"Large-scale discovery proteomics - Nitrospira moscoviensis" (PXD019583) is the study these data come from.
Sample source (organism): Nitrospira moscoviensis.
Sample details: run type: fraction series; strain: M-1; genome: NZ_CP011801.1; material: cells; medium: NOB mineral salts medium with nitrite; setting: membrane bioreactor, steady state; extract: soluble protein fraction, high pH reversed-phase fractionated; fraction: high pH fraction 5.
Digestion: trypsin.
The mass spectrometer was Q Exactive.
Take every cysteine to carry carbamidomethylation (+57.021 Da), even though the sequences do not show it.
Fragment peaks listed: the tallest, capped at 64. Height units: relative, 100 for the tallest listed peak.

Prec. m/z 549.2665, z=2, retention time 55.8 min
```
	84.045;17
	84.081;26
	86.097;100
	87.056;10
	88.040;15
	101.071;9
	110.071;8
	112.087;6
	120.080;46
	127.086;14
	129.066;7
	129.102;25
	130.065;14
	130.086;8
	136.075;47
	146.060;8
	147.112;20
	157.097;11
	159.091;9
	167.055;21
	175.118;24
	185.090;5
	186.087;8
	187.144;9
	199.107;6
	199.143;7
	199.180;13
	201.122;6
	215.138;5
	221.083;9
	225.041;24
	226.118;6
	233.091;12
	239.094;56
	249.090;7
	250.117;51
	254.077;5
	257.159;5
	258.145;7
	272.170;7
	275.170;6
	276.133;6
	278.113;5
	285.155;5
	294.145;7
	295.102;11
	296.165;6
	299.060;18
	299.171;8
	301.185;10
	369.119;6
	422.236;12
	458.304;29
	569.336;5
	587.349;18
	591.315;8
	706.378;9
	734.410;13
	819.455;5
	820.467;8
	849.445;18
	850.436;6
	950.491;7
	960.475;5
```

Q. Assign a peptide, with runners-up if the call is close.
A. M[Oxidation]TDFEGLIR
Confidence: very high, 99%

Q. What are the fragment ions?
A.
84.045  imm(E-H2O)
86.097  imm(L/I)
88.040  imm(D)
112.087  imm(R-NH3)
120.080  imm(F)
175.118  y1
185.090  b2-CH4SO
249.090  b2
458.304  y4
569.336  y5-H2O
587.349  y5
734.410  y6
849.445  y7
950.491  y8

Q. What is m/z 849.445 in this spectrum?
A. The ion y7 gives the peak at m/z 849.445; it corresponds to the last 7 residues (DFEGLIR), charge 1+.

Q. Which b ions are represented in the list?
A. b2.